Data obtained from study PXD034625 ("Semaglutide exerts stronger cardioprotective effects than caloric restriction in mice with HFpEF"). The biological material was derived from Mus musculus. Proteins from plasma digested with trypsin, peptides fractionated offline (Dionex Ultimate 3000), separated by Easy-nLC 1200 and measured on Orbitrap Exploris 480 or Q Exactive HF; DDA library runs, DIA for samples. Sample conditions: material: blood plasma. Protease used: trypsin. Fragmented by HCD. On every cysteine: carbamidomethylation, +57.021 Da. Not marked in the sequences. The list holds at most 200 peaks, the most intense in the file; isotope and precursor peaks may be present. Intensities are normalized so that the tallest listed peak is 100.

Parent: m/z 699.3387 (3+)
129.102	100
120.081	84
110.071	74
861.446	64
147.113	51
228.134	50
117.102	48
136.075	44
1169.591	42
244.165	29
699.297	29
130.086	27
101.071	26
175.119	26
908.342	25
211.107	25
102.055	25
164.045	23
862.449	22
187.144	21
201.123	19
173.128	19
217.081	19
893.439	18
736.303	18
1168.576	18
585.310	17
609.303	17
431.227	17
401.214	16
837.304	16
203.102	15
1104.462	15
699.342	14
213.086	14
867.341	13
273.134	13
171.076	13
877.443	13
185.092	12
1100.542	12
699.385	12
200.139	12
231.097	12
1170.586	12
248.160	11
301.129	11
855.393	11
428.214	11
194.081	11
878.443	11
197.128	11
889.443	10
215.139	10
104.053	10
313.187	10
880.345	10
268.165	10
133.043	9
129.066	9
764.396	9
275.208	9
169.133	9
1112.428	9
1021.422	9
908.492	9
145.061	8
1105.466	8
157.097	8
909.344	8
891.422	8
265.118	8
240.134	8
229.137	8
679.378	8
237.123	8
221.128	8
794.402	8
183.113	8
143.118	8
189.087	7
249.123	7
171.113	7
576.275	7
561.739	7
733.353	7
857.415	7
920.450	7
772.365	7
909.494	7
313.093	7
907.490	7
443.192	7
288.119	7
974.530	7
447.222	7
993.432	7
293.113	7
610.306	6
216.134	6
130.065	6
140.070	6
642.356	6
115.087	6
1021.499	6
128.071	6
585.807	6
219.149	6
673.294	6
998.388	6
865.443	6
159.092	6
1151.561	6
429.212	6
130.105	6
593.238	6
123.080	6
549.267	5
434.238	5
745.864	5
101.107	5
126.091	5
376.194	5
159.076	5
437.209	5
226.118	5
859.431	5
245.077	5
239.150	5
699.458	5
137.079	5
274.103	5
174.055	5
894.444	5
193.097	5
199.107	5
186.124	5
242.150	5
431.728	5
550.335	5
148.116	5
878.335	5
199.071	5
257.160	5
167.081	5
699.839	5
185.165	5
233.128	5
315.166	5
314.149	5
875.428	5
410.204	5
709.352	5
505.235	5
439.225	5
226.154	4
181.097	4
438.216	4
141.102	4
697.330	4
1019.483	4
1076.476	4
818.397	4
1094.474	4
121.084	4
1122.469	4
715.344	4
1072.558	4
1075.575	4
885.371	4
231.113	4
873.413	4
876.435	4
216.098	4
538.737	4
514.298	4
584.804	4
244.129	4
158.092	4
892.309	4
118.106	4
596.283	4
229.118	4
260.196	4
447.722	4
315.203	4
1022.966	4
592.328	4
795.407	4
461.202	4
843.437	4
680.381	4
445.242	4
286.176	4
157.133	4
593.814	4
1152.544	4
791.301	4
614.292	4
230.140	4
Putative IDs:
#1 HYYES(+27.99)EALTIPSKDWTK 80%
#2 anything else 20%
Precursor neutral mass: 2094.994 Da
Annotated peaks:
- imm(K), 101.11
- imm(E), 102.06
- imm(H), 110.07
- y1-H2O, 129.10
- y1-NH3, 130.09
- y1-H2O 13C, 130.11
- imm(Y), 136.08
- imm(Y) 13C, 137.08
- y1, 147.11
- y1 13C, 148.12
- imm(W), 159.09
- y2, 248.16
- internal ALT-H2O, 268.17
- a2, 273.13
- internal ALT, 286.18
- b4-H2O^2, 288.12
- b2, 301.13
- internal PSK, 313.19
- internal PSKD, 428.21
- y7^2, 431.23
- y7^2 13C, 431.73
- y3, 434.24
- y4, 549.27
- b9^2, 561.74
- b4, 593.24
- internal PSKDW, 614.29
- internal PSKDWT, 715.34
- y6, 764.40
- b6, 837.30
- y7-H2O, 843.44
- y7, 861.45
- y7 13C, 862.45
- a7, 880.35
- y15-H2O^2, 889.44
- b7, 908.34
- b7 13C, 909.34
- y8, 974.53
- a8, 993.43
- b8, 1021.42
- y9, 1075.58
- a9, 1094.47
- b9-H2O, 1104.46
- b9-H2O 13C, 1105.47
- b9, 1122.47